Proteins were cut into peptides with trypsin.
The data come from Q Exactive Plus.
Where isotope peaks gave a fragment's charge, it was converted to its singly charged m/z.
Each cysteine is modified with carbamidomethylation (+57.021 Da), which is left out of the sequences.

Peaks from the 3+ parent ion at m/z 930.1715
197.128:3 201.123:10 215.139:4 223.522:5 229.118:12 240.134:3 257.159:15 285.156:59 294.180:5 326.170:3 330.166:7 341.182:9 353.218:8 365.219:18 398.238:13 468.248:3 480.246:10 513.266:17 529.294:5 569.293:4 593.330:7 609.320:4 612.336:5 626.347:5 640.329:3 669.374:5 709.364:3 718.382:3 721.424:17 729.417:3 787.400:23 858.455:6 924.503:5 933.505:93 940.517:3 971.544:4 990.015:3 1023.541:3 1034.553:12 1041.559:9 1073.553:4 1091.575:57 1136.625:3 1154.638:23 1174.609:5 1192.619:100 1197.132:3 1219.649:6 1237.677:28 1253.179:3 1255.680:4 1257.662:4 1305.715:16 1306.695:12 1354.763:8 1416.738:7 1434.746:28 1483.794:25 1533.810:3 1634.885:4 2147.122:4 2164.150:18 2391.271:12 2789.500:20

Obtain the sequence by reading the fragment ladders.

At charge 3+, a precursor m/z of 930.1715 gives a neutral mass of 2787.493 Da.

The y ladder begins at 19.018 (water plus a proton) and is read from the C-terminus:
y2 294.180: +275.162 = a gap that could be F + K
y3 365.219: +71.039 = A
y4 480.246: +115.027 = D
y5 593.330: +113.084 = L/I
y6 721.424: +128.094 = K
y8 933.505: +212.081 = a gap that could be D + P
y9 1034.553: +101.048 = T
y10 1091.575: +57.022 = G
y11 1192.619: +101.044 = T
y12 1305.715: +113.096 = L/I
y13 1434.746: +129.031 = E
y14 1533.810: +99.064 = V
y(n) 2391.271: +857.461 = a gap that this step does not resolve
From the last y ion to the intact peptide (MH+): 397.23 = a gap that this step does not resolve

b series, read from the N-terminus, beginning at a proton (1.007):
b(n) 285.156: +284.149 = a gap that could be Q + R
b(n) 398.238: +113.082 = L/I
b(n) 513.266: +115.028 = D
b(n) 626.347: +113.081 = L/I
b(n) 940.517: +314.170 = a gap that could be K + W
b(n) 1041.559: +101.042 = T
b(n) 1154.638: +113.079 = L/I
b(n) 1255.680: +101.042 = T
b(n) 1354.763: +99.083 = V
b(n) 1483.794: +129.031 = E

The steps fix <gap 284.149>LDL<gap 314.170>TLTVELTGT<gap 212.081>KLDA<gap 275.162>, where a mass stands for residues that they leave open. Read L as L or I.

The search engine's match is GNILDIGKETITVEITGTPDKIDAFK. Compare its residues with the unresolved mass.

- GNI: calculated 284.148, observed 284.149
- GKE: calculated 314.159, observed 314.170
- PD: calculated 212.080, observed 212.081
- FK: calculated 275.163, observed 275.162
Its calculated mass is 2787.491 Da, and the precursor gives 2787.493.

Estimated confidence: secure, 99%
Identified fragments: int. TI-H2O (197.128) | int. TV (201.123) | int. TI (215.139) | int. LD (229.118) | a3+ (257.159) | b3+ (285.156) | y2+ (294.180) | int. TVE (330.166) | int. PDK (341.182) | y3+ (365.219) | b4+ (398.238) | y4+ (480.246) | b5+ (513.266) | int. PDKID (569.293) | y5+ (593.330) | b6-NH3+ (609.320) | b6+ (626.347) | int. PDKIDA (640.329) | b13-NH3++ (669.374) | y13-NH3++ (709.364) | y6+ (721.424) | precursor-NH3+++ (924.503) | y8+ (933.505) | b9+ (940.517) | b10-H2O+ (1023.541) | y9+ (1034.553) | b10+ (1041.559) | y10-H2O+ (1073.553) | y10+ (1091.575) | b11-H2O+ (1136.625) | b11+ (1154.638) | y11-H2O+ (1174.609) | y11+ (1192.619) | b12-H2O+ (1237.677) | b12+ (1255.680) | y12+ (1305.715) | b13+ (1354.763) | y13-H2O+ (1416.738) | y13+ (1434.746) | b14+ (1483.794) | y14+ (1533.810) | y15+ (1634.885) | y22+ (2391.271)